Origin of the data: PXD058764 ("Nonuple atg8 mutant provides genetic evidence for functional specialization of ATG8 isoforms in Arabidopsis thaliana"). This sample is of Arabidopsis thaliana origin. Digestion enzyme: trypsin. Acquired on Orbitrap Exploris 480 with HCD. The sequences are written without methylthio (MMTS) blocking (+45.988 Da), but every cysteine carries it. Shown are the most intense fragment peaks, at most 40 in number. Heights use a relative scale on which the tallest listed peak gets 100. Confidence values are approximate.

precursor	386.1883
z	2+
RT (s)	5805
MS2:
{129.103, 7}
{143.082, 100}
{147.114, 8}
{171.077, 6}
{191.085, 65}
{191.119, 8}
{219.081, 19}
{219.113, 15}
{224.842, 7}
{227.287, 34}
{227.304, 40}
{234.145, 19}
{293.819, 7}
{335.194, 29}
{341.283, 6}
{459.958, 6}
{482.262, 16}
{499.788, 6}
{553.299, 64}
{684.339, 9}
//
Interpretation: MSAFTSK
ID confidence: confident
Chemical formula: C33H54N8O11S
Precursor error: -1.6 ppm
Bond coverage: 5 of 6
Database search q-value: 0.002
Measured neutral mass: 770.362 Da
Order not shown by the fragments: M1-S2
Interpreted peaks:
| m/z | ion |
|---|---|
| 129.103 | y1-H2O |
| 147.114 | y1 |
| 191.085 | a2 |
| 191.119 | int(AF-CO) |
| 219.081 | b2 |
| 219.113 | int(AF) |
| 234.145 | y2 |
| 335.194 | y3 |
| 482.262 | y4 |
| 553.299 | y5 |